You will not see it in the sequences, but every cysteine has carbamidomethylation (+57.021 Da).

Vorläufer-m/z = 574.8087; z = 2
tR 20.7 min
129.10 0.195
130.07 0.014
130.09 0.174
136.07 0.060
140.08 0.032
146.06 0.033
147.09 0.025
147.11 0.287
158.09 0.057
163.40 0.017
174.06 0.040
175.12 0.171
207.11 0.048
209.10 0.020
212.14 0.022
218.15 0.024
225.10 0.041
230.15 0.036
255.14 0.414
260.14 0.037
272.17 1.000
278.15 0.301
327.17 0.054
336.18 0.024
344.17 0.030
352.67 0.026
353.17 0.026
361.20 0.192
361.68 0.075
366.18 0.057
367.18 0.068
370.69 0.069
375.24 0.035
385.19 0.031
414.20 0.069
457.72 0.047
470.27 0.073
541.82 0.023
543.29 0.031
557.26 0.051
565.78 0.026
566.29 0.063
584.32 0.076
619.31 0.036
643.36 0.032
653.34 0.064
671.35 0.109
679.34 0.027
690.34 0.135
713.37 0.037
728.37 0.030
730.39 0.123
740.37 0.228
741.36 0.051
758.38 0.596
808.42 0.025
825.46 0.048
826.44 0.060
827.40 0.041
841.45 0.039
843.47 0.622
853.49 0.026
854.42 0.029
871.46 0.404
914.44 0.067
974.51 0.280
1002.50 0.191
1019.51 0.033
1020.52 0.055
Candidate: RALENSSIMK [99%]
Elemental formula: C47H85N15O16S | Theoretical neutral mass: 1147.6019 Da | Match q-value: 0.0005 | Source protein: Proline dehydrogenase 1, mitochondrial (Prodh, Q9WU79) | Protein's organism: Mus musculus | Measured neutral mass: 1147.603 Da
Labelled peaks: 147.11 = y1 | 278.15 = y2 | 679.34 = y6 | 470.27 = b4 | 584.32 = b5 | 671.35 = b6 | 336.18 = b6 2+ | 758.38 = b7 | 871.46 = b8 | 1002.50 = b9 | 129.10 = y1-H2O | 130.09 = y1-NH3 | 260.14 = y2-H2O | 653.34 = b6-H2O | 327.17 = b6-H2O 2+ | 740.37 = b7-H2O | 741.36 = b7-NH3 | 370.69 = b7-H2O 2+ | 843.47 = a8 | 974.51 = a9 | 566.29 = precursor-NH3 2+

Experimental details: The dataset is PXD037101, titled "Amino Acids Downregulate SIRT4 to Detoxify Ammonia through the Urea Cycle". The sample analysed here came from Mus musculus. Recorded for this sample: material: liver; extract: carbamyl-lysine peptide immunoenrichment. The protease used was trypsin. Spectra from Orbitrap Fusion Lumos, fragmentation method HCD.